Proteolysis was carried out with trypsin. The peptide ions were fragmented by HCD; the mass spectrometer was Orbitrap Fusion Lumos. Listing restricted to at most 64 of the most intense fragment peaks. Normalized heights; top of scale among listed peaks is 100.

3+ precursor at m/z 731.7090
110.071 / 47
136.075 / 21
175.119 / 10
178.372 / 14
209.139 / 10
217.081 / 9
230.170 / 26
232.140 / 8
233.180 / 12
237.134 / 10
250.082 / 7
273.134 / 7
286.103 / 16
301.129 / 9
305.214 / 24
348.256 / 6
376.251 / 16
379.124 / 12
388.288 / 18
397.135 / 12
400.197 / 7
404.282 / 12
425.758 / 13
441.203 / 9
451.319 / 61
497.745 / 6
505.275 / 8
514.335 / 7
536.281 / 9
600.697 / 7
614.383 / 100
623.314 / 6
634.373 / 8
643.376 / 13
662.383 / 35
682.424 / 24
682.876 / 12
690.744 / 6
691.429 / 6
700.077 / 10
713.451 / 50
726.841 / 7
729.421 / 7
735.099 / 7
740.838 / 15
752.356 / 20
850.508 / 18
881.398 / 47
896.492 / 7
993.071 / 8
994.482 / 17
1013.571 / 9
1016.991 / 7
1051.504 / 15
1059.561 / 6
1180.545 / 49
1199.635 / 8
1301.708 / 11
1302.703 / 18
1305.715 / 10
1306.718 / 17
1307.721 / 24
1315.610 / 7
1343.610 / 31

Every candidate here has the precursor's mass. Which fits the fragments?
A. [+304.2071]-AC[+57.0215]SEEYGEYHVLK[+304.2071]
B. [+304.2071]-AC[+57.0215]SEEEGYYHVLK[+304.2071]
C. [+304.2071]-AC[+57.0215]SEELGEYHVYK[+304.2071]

C - [+304.2071]-AC[+57.0215]SEELGEYHVYK[+304.2071].

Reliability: 0.99
Fragment ions:
m/z 110.071: H immonium
m/z 136.075: Y immonium
m/z 209.139: int HV-CO
m/z 217.081: int SE
m/z 237.134: int HV
m/z 273.134: int YH-CO
m/z 301.129: int YH
m/z 305.214: whole tag
m/z 348.256: a1
m/z 376.251: b1
m/z 400.197: int YHV
m/z 425.758: y4^2+
m/z 451.319: y1
m/z 536.281: b2
m/z 614.383: y2
m/z 623.314: b3
m/z 713.451: y3
m/z 740.838: b10^2+
m/z 752.356: b4
m/z 850.508: y4
m/z 881.398: b5
m/z 994.482: b6
m/z 1013.571: y5
m/z 1051.504: b7
m/z 1180.545: b8
m/z 1199.635: y7
m/z 1315.610: a9
m/z 1343.610: b9